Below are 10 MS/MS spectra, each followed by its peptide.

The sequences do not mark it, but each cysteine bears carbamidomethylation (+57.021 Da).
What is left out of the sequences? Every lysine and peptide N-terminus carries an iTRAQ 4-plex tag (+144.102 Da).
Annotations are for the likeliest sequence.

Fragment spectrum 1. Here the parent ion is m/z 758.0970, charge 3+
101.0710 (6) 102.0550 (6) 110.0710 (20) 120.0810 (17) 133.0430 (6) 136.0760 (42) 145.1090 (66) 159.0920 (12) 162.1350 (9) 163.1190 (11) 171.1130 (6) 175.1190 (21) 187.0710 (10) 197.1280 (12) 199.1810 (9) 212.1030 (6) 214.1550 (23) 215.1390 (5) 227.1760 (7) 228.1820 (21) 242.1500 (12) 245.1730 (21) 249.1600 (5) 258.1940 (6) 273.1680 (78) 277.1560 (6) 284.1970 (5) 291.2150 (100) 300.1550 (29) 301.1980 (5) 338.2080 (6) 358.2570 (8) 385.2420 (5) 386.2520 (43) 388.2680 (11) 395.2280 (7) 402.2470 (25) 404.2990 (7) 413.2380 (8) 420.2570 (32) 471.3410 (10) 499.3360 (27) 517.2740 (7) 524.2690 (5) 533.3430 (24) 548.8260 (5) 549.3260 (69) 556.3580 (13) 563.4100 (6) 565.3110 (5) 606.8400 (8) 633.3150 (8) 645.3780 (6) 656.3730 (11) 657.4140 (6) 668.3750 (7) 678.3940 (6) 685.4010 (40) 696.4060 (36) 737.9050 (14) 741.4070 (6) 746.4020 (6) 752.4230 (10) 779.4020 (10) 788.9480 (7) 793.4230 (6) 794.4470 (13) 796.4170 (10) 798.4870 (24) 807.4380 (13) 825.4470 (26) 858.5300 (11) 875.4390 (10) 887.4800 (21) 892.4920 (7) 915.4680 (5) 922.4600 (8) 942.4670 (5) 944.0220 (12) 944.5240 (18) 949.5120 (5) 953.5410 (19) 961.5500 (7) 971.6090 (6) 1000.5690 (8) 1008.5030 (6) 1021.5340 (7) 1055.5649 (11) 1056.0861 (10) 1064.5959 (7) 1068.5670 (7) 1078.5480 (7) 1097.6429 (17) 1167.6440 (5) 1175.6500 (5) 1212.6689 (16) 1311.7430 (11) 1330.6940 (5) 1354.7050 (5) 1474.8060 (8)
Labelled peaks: 291.2150 y1, 420.2570 y2, 533.3430 y3, 696.4060 y4, 825.4470 y5, 1097.6429 y6, 549.3260 y6++, 1212.6689 y7, 606.8400 y7++, 1311.7430 y8, 656.3730 y8++, 1474.8060 y9, 737.9050 y9++, 794.4470 y10++, 887.4800 y12++, 944.0220 y13++, 1000.5690 y14++, 273.1680 b1, 386.2520 b2, 499.3360 b3, 556.3580 b4, 685.4010 b5, 798.4870 b6, 961.5500 b7, 1175.6500 b9, 788.9480 b11++, 402.2470 y2-H2O, 678.3940 y4-H2O, 807.4380 y5-H2O, 668.3750 b5-NH3, 944.5240 b7-NH3, 245.1730 a1, 358.2570 a2, 471.3410 a3, 752.4230 prec-NH3+++, 171.1130 int. LG, 187.0710 int. GE, 199.1810 int. LL-CO, 227.1760 int. LL, 249.1600 int. LY-CO, 277.1560 int. LY, 284.1970 int. LLG, 300.1550 int. LGE, 413.2380 int. LLGE, 517.2740 int. DKE, 565.3110 int. KEY, 101.0710 Q immonium, 102.0550 E immonium, 136.0760 Y immonium, 145.1090 tag ion
Potential peptides:
1) QLLGELYVDKEYLEK [99%]
Mods: only the fixed ones | Calculated monoisotopic mass: 2271.2728 Da | Taxon: Mus musculus | Observed mass: 2271.269 Da

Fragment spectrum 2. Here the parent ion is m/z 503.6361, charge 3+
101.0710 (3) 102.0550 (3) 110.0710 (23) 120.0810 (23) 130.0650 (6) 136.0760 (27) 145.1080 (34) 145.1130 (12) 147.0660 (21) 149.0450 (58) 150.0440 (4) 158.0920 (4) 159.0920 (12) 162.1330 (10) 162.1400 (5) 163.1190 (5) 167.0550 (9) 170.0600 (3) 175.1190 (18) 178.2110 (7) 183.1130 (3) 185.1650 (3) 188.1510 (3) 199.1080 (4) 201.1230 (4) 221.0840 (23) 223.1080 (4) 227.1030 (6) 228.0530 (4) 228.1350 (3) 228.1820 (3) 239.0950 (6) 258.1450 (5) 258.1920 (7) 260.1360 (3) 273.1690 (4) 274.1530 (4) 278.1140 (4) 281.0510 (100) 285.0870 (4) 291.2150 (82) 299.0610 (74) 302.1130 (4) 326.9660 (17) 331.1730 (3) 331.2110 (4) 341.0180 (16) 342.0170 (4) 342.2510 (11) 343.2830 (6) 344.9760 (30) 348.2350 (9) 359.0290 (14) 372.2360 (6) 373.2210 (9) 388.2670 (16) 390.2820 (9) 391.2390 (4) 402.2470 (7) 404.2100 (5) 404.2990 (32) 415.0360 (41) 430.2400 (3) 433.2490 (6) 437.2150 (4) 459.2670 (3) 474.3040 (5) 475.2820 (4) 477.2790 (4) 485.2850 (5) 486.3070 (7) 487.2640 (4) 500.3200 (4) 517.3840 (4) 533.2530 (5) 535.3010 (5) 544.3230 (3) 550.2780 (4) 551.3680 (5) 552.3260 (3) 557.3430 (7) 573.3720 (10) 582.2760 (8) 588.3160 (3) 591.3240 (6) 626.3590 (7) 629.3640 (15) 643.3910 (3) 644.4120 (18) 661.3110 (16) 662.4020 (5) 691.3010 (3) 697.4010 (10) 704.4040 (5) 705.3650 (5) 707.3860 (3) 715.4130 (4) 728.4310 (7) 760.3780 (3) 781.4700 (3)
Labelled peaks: 175.1190 y1, 474.3040 y4, 573.3720 y5, 644.4120 y6, 781.4700 y7, 391.2390 y7++, 626.3590 y11++, 258.1920 b1, 500.3200 b3, 629.3640 b4, 728.4310 b5, 433.2490 b6++, 158.0920 y1-NH3, 343.2830 a2, 102.0550 E immonium, 110.0710 H immonium, 145.1080 tag ion
Potential peptides:
1) LIEEVHAVVTVR [90%]
Mods: only the fixed ones | Calculated monoisotopic mass: 1507.8844 Da | Taxon: Mus musculus | Observed mass: 1507.886 Da

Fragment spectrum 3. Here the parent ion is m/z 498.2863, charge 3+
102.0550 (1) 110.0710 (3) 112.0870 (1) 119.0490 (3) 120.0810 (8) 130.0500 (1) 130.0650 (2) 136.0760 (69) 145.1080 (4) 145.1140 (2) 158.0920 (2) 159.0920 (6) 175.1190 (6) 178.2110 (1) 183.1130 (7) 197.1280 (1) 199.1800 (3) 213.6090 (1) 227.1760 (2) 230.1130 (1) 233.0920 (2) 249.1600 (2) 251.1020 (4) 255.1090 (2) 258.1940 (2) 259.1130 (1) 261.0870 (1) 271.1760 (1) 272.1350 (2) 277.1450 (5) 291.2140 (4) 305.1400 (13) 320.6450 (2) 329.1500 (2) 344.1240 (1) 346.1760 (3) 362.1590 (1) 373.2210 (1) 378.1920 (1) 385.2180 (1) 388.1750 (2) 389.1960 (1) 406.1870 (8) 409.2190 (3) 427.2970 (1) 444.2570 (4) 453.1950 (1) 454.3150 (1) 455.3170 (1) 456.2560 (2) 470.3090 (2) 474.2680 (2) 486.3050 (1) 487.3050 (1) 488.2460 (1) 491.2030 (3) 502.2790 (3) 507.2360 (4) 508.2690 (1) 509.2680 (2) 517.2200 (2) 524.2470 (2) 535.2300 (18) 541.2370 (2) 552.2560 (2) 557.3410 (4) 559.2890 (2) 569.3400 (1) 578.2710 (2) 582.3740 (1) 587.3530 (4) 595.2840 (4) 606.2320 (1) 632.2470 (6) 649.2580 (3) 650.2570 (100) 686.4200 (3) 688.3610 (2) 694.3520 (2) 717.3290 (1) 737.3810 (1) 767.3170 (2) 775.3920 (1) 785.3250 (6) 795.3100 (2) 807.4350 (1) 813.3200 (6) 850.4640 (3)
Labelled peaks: 175.1190 y1, 409.2190 y3, 524.2470 y4, 595.2840 y5, 694.3520 y6, 807.4350 y7, 373.2210 b2, 474.2680 b3, 587.3530 b4, 686.4200 b5, 158.0920 y1-NH3, 456.2560 b3-H2O, 569.3400 b4-H2O, 102.0550 E immonium, 112.0870 R-NH3 immonium, 120.0810 F immonium, 145.1080 tag ion
Potential peptides:
1) VETLVLVADFSR [90%]
Mods: only the fixed ones | Calculated monoisotopic mass: 1491.8419 Da | Taxon: Mus musculus | Observed mass: 1491.837 Da

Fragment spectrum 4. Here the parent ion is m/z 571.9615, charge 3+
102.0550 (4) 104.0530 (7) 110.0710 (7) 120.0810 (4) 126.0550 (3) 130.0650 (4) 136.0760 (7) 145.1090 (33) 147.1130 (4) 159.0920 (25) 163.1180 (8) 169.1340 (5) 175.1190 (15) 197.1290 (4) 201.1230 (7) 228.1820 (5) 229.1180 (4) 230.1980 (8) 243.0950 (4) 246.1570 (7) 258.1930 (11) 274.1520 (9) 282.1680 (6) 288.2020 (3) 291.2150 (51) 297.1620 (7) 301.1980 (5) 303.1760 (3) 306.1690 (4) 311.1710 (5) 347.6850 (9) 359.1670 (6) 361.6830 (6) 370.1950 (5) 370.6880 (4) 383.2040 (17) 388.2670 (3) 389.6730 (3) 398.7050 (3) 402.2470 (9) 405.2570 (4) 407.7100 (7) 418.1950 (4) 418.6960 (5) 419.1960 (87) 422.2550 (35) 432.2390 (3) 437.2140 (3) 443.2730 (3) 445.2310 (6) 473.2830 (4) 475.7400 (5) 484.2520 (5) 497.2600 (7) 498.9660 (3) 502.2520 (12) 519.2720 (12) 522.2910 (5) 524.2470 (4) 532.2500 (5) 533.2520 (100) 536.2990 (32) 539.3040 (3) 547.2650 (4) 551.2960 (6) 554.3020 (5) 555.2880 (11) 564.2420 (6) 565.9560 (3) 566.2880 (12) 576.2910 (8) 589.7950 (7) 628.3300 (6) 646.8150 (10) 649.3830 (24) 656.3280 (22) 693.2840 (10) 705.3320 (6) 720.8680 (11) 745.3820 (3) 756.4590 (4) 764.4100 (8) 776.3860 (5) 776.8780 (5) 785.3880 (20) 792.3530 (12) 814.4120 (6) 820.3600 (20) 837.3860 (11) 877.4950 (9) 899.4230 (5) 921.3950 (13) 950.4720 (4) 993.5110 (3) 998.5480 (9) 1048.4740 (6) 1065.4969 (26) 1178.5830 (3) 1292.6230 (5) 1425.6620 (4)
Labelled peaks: 291.2150 y1, 422.2550 y2, 536.2990 y3, 649.3830 y4, 764.4100 y5, 877.4950 y6, 720.8680 y10++, 274.1520 b1, 437.2140 b2, 297.1620 b3++, 361.6830 b4++, 837.3860 b5, 419.1960 b5++, 950.4720 b6, 475.7400 b6++, 1065.4969 b7, 533.2520 b7++, 1178.5830 b8, 589.7950 b8++, 1292.6230 b9, 646.8150 b9++, 519.2720 y3-NH3, 576.2910 b3-NH3, 705.3320 b4-NH3, 820.3600 b5-NH3, 1048.4740 b7-NH3, 524.2470 b7-H2O++, 246.1570 a1, 565.9560 prec-H2O+++, 566.2880 prec-NH3+++, 201.1230 int. DL-CO, 229.1180 int. DL, 564.2420 int. YRED, 102.0550 E immonium, 104.0530 M immonium, 136.0760 Y immonium, 145.1090 tag ion
Potential peptides:
1) EYREDLDLNMK [99%]
Mods: only the fixed ones | Calculated monoisotopic mass: 1712.8647 Da | Taxon: Mus musculus | Observed mass: 1712.863 Da

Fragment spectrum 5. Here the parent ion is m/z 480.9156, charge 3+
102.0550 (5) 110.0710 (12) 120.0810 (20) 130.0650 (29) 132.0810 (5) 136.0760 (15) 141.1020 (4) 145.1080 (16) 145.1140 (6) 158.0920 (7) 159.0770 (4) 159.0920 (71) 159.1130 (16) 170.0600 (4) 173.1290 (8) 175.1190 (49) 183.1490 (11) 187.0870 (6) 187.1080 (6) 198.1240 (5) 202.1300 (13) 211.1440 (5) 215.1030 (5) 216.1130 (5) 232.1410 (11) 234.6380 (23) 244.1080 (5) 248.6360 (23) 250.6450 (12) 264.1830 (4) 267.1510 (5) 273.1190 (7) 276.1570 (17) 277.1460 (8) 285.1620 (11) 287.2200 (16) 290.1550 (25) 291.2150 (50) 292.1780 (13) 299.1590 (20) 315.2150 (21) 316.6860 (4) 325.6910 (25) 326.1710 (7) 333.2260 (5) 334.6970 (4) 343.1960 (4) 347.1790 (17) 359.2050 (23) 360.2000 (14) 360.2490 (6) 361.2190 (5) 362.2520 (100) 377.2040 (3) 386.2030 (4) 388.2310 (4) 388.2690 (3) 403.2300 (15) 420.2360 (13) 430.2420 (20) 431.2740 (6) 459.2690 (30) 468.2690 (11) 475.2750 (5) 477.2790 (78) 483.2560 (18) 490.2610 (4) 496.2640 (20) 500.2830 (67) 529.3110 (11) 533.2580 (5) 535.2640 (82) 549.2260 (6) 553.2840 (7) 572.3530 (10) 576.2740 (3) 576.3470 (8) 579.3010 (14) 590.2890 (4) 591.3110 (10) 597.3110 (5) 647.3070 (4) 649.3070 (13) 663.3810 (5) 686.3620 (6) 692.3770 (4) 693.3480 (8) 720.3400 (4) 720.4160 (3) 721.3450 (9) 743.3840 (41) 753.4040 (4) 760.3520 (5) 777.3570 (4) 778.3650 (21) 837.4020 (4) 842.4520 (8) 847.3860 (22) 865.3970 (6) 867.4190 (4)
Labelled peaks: 291.2150 y1, 362.2520 y2, 477.2790 y3, 576.3470 y4, 663.3810 y5, 292.1780 b1, 420.2360 b2, 535.2640 b3, 721.3450 b4, 778.3650 b5, 865.3970 b6, 459.2690 y3-H2O, 760.3520 b5-H2O, 847.3860 b6-H2O, 264.1830 a1, 693.3480 a4, 837.4020 a6, 120.0810 F immonium, 159.0920 W immonium, 145.1080 tag ion
Potential peptides:
1) FQDWGSVDAK [99%]
Mods: only the fixed ones | Calculated monoisotopic mass: 1439.7289 Da | Taxon: Mus musculus | Observed mass: 1439.725 Da

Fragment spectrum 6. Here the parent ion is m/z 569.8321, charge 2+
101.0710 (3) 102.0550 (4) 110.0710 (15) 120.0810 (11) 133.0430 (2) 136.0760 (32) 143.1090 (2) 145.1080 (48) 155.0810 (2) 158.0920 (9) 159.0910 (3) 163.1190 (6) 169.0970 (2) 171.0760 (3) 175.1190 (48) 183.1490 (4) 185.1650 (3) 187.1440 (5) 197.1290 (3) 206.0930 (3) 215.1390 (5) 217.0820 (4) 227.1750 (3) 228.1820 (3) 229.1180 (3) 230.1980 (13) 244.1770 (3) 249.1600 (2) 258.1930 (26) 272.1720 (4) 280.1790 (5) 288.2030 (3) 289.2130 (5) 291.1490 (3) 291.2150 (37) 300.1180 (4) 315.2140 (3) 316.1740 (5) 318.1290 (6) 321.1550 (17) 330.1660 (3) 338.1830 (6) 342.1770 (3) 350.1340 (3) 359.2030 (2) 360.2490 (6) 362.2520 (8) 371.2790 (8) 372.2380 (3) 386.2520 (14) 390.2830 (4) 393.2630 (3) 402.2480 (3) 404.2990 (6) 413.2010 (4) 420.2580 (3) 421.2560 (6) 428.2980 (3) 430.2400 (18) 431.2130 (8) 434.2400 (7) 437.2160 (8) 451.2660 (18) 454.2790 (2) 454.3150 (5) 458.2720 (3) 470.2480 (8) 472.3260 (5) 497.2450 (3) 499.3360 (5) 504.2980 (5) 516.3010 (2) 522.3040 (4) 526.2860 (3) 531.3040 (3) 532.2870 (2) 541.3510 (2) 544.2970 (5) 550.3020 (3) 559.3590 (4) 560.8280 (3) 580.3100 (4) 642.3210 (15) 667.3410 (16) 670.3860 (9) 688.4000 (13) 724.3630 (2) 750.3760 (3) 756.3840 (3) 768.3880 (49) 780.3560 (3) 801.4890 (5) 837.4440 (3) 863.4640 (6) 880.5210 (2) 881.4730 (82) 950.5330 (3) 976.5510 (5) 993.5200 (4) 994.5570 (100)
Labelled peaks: 175.1190 y1, 338.1830 y2, 451.2660 y3, 580.3100 y4, 667.3410 y5, 768.3880 y6, 881.4730 y7, 258.1930 b1, 371.2790 b2, 472.3260 b3, 559.3590 b4, 688.4000 b5, 801.4890 b6, 158.0920 y1-NH3, 321.1550 y2-NH3, 434.2400 y3-NH3, 750.3760 y6-H2O, 863.4640 y7-H2O, 454.3150 b3-H2O, 541.3510 b4-H2O, 670.3860 b5-H2O, 230.1980 a1, 560.8280 prec-H2O++, 187.1440 int. IT-CO, 197.1290 int. IT-H2O, 215.1390 int. IT, 217.0820 int. SE, 300.1180 int. TSE-H2O, 318.1290 int. TSE, 330.1660 int. SEL, 431.2130 int. ITSE, 102.0550 E immonium, 136.0760 Y immonium, 145.1080 tag ion
Potential peptides:
1) IITSELYR [99%]
Mods: only the fixed ones | Calculated monoisotopic mass: 1137.6516 Da | Taxon: Mus musculus | Observed mass: 1137.650 Da

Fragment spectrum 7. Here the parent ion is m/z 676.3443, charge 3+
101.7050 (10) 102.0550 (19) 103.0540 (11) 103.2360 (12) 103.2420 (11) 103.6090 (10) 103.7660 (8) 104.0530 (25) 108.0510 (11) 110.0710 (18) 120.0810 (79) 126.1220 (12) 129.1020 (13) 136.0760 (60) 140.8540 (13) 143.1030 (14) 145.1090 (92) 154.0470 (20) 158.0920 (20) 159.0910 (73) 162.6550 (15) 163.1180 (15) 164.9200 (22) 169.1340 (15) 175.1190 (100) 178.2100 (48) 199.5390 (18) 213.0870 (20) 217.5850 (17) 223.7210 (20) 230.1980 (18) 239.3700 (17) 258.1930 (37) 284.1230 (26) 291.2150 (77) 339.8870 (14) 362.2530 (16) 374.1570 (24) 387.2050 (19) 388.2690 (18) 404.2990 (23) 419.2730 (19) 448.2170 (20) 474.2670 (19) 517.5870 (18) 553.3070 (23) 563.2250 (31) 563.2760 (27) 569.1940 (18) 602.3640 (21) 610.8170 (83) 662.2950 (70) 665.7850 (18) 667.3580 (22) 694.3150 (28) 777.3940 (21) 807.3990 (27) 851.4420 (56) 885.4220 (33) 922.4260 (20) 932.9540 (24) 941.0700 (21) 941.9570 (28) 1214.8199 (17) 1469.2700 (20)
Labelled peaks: 175.1190 y1, 563.2760 y4, 694.3150 y5, 807.3990 y6, 922.4260 y7, 885.4220 y13++, 258.1930 b1, 474.2670 b3, 553.3070 b7++, 610.8170 b8++, 667.3580 b9++, 158.0920 y1-NH3, 230.1980 a1, 102.0550 E immonium, 104.0530 M immonium, 159.0910 W immonium, 145.1090 tag ion
Potential peptides:
1) LSEKETEDLMAWMR [99%]
Mods: only the fixed ones | Calculated monoisotopic mass: 2026.0107 Da | Taxon: Mus musculus | Observed mass: 2026.011 Da

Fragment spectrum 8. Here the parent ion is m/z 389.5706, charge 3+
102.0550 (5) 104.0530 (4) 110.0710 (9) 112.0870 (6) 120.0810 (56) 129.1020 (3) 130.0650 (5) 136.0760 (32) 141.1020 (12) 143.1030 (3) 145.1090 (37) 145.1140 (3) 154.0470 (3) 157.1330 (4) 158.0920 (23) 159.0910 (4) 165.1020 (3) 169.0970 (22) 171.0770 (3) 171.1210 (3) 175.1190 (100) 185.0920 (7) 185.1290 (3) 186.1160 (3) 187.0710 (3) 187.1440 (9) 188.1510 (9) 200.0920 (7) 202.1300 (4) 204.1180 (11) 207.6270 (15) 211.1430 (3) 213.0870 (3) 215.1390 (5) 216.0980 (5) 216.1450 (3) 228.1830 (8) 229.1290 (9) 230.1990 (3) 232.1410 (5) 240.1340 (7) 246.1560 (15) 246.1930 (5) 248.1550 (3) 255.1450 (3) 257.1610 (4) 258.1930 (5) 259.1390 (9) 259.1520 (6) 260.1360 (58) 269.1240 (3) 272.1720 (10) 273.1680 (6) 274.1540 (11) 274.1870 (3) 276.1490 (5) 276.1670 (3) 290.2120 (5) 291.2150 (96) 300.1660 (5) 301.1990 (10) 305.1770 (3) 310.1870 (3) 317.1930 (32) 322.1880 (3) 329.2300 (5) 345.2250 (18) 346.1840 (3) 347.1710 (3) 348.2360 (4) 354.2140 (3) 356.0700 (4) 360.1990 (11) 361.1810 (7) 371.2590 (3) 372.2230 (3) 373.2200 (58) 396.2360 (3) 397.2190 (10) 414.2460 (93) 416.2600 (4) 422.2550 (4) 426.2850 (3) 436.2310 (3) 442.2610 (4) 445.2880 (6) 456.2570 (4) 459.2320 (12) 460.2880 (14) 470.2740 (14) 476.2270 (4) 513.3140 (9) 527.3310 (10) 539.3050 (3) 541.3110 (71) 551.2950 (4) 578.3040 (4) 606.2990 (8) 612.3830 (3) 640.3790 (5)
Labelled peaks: 175.1190 y1, 246.1560 y2, 317.1930 y3, 414.2460 y4, 207.6270 y4++, 527.3310 y5, 260.1360 b1, 373.2200 b2, 470.2740 b3, 541.3110 b4, 640.3790 b5, 158.0920 y1-NH3, 229.1290 y2-NH3, 300.1660 y3-NH3, 396.2360 y4-H2O, 397.2190 y4-NH3, 232.1410 a1, 345.2250 a2, 513.3140 a4, 612.3830 a5, 141.1020 int. PA-CO, 169.0970 int. PA, 211.1430 int. IP, 240.1340 int. PAA, 112.0870 R-NH3 immonium, 145.1090 tag ion
Potential peptides:
1) DIPAVLPAAR [99%]
Mods: only the fixed ones | Calculated monoisotopic mass: 1165.6941 Da | Taxon: Mus musculus | Observed mass: 1165.690 Da

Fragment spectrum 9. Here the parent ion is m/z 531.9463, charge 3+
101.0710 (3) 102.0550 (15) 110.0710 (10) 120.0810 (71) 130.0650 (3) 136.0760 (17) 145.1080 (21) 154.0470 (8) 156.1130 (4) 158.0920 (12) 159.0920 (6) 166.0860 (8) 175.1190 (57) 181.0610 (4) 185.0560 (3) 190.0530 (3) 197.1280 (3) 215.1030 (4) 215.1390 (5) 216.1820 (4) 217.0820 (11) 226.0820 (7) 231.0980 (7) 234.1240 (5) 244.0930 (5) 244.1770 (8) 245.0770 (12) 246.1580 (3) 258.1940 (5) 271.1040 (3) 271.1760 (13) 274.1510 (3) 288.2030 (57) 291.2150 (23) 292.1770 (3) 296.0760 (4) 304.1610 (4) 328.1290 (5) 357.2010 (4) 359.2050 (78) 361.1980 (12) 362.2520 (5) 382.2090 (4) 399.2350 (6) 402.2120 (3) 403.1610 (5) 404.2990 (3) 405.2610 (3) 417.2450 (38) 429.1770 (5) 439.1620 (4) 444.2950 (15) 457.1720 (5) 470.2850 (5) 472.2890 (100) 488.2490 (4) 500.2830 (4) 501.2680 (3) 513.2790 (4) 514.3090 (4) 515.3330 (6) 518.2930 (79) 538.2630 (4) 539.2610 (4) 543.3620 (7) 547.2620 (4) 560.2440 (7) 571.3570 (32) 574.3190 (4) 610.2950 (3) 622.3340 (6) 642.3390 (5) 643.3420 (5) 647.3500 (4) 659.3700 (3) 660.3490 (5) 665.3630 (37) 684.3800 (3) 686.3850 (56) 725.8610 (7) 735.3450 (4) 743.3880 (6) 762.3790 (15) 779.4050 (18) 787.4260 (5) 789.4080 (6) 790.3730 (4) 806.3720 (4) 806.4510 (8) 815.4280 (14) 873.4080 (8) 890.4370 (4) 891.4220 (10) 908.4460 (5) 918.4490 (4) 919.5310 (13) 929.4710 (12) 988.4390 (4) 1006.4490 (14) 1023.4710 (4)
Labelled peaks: 175.1190 y1, 288.2030 y2, 417.2450 y3, 518.2930 y4, 665.3630 y5, 779.4050 y6, 908.4460 y7, 1023.4710 y8, 244.1770 b1, 359.2050 b2, 472.2890 b3, 571.3570 b4, 686.3850 b5, 815.4280 b6, 929.4710 b7, 158.0920 y1-NH3, 271.1760 y2-NH3, 399.2350 y3-H2O, 500.2830 y4-H2O, 501.2680 y4-NH3, 647.3500 y5-H2O, 762.3790 y6-NH3, 890.4370 y7-H2O, 891.4220 y7-NH3, 1006.4490 y8-NH3, 216.1820 a1, 444.2950 a3, 543.3620 a4, 215.1030 int. VD, 217.0820 int. DE-CO, 226.0820 int. EN-H2O, 231.0980 int. TE, 244.0930 int. EN, 245.0770 int. DE, 102.0550 E immonium, 120.0810 F immonium, 145.1080 tag ion
Potential peptides:
1) VDLVDENFTELR [99%]
Mods: only the fixed ones | Calculated monoisotopic mass: 1592.8168 Da | Taxon: Mus musculus | Observed mass: 1592.817 Da

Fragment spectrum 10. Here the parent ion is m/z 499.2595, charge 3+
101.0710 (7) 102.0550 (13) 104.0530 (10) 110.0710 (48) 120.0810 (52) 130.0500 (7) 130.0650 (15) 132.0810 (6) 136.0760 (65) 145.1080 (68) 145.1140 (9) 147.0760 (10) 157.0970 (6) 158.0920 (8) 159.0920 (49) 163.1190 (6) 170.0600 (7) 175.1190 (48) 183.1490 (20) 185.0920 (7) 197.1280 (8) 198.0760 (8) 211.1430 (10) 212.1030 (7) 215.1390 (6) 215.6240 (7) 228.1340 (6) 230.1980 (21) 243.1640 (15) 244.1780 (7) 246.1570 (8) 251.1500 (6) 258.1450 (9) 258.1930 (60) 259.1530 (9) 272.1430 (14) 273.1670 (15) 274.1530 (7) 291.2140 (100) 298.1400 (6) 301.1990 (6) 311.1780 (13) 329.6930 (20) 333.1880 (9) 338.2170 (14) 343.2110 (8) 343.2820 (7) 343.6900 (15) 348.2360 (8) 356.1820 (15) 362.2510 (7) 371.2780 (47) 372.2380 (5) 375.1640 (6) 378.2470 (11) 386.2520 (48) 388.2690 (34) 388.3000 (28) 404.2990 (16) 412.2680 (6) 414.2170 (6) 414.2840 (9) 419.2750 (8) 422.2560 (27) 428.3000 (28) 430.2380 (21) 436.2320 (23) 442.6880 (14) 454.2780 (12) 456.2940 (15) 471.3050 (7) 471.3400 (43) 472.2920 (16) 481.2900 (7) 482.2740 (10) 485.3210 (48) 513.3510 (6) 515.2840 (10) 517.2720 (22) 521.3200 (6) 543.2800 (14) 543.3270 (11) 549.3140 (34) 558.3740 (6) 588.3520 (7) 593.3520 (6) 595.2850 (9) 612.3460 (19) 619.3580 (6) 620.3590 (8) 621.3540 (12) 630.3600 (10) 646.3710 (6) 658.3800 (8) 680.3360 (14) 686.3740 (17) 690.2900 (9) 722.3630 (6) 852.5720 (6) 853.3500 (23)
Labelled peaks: 175.1190 y1, 333.1880 y3, 430.2380 y4, 215.6240 y4++, 517.2720 y5, 680.3360 y6, 244.1780 b1, 472.2920 b3, 543.3270 b4, 630.3600 b5, 158.0920 y1-NH3, 454.2780 b3-H2O, 612.3460 b5-H2O, 136.0760 Y immonium, 159.0920 W immonium, 145.1080 tag ion
Potential peptides:
1) VLDASWYSPGTR [99%]
Mods: only the fixed ones | Calculated monoisotopic mass: 1494.7589 Da | Taxon: Mus musculus | Observed mass: 1494.757 Da

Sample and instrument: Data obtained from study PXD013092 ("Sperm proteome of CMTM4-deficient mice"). The biological source of the sample is Mus musculus. Sample conditions: material: sperm; itraq mix: Cmtm4 knockout and wild type. Digested with trypsin. Instrument | Q Exactive.